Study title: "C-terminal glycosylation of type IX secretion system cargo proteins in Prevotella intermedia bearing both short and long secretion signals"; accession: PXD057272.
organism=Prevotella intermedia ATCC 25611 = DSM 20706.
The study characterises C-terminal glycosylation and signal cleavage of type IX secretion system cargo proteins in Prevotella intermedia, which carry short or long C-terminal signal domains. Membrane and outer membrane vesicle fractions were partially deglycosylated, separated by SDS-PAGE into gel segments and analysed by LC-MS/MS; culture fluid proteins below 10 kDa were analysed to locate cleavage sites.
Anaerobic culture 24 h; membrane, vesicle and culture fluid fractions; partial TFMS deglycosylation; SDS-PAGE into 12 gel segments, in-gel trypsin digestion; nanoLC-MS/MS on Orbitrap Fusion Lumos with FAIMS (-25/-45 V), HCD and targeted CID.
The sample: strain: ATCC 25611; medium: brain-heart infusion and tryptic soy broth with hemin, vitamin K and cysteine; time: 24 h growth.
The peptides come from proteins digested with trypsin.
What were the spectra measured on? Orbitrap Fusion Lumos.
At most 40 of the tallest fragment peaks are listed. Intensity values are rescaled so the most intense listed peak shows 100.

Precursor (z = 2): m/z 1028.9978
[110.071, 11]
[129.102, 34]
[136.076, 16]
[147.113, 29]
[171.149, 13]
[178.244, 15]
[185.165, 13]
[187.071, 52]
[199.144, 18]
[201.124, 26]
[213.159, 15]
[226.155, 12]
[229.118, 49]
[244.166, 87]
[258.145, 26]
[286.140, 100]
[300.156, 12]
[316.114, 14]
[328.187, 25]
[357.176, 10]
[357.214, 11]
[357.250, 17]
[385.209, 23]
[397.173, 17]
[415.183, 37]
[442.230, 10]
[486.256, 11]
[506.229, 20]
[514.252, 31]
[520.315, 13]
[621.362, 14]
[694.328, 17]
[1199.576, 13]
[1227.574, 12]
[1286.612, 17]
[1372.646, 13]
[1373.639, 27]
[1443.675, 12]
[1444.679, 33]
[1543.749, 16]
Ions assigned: y1+ +K (147.113) | y2+ +P (244.166) | y3+ +L (357.250) | y4+ +Y (520.315) | y5+ +T (621.362) | y10+ (1199.576) | y12+ +SS (1373.639) | y13+ +A (1444.679) | y14+ +V (1543.749) | b2+ +GE (187.071) | b3+ +V (286.140) | b4+ +V (385.209) | b5+ +E (514.252) | y1-H2O+ (129.102) | y2-H2O+ (226.155) | a3+ (258.145) | a4+ (357.214) | a5+ (486.256) | int(VV-CO) (171.149) | int(VV) (199.144) | int(EV-CO) (201.124) | int(EV) (229.118) | int(EVA) (300.156) | int(EVV) (328.187) | imm(Y) (136.076)
ID: GEVVEVASSADDNYTYLPK (confidence 90%)
PTMs: none
Calculated monoisotopic mass: 2055.9637 Da
Precursor error: +8.4 ppm
Cleavages seen: 12 of 18
Protein match: Phosphoserine aminotransferase (serC, A0A2D3L5L3)
Protein's organism: Prevotella intermedia
Termini: one end was not made by the enzyme
Order taken from the database: G1-E2, A10-Y14